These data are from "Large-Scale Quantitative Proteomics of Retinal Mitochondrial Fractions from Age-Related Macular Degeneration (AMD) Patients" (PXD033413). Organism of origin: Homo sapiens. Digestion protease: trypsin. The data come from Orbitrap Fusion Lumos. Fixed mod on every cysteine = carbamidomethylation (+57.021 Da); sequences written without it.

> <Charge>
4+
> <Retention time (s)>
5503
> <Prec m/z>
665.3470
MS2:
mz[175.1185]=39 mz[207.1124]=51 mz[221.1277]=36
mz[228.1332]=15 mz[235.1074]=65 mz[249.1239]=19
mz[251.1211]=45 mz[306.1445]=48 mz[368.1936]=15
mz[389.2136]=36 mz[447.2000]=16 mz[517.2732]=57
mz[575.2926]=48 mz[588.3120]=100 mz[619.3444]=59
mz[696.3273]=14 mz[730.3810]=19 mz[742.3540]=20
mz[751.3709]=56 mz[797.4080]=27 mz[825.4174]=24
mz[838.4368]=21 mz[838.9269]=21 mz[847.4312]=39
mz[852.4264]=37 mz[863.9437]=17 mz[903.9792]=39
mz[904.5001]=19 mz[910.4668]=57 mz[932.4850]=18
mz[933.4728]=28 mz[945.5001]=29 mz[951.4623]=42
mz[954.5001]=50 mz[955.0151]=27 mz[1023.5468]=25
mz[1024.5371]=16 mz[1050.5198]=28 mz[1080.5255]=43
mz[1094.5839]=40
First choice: [Gln->pyro-Glu]-QTPHKPFLLFRDETLTYAQVDR, probability 90%
Mods: cyclisation to pyroglutamate on the N-terminus | Explained intensity: 47% | Source protein: Long-chain fatty acid transport protein 2 (SLC27A2, O14975) | Taxon: Homo sapiens | Order taken from the database: Q1-H4, P6-L8, L9-T14, V20-D21
Fragment matches: y1 (175.1185) | y3 (389.2136) | y4 (517.2732) | y5 (588.3120) | y6 (751.3709) | y7 (852.4264) | y14^2 (863.9437) | b4 (447.2000) | b5 (575.2926) | b8 (932.4850) | b14^2 (847.4312) | b15^2 (903.9792) | b16^2 (954.5001) | b14-H2O^2 (838.4368) | b14-NH3^2 (838.9269) | b16-H2O^2 (945.5001) | a8 (904.5001) | internal QV (228.1332)
Another precursor seems to contribute: YAALYQPLFDK (2+, m/z 664.85): b2 (235.1074) | b3 (306.1445) | y5 (619.3444) | y7 (910.4668) | y8 (1023.5468) | y9 (1094.5839)